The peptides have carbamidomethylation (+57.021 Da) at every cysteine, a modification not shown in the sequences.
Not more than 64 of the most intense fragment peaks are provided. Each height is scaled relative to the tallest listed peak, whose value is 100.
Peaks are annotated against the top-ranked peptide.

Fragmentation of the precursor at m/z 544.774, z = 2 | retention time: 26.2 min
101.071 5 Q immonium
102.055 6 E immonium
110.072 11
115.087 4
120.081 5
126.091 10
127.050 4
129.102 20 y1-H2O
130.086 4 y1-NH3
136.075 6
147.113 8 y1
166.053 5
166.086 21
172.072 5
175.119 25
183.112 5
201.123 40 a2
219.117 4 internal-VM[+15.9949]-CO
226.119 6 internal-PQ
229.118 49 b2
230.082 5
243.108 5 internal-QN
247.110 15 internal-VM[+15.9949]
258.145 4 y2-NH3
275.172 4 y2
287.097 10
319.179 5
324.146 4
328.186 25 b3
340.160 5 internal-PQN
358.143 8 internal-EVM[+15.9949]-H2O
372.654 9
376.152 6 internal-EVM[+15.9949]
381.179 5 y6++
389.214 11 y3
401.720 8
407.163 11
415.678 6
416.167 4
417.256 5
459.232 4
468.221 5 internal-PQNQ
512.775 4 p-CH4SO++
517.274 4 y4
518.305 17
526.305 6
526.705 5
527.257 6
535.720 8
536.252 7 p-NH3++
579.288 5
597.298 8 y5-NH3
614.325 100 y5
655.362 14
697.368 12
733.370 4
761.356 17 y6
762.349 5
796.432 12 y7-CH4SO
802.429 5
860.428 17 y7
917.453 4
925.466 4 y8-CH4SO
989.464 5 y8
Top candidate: VEVM[+15.9949]PQNQK [99%]
Modifications: oxidation on M4
Calculated mass: 1087.5332 Da
Bond coverage: 8 of 8
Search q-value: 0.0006
Organism: Mus musculus

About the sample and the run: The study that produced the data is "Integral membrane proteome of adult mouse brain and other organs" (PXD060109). The sample material stems from Mus musculus. Sample conditions: genotype: wild type; material: spleen; extract: integral membrane fraction (carbonate-extracted); time: adult. Protease for the digest: trypsin.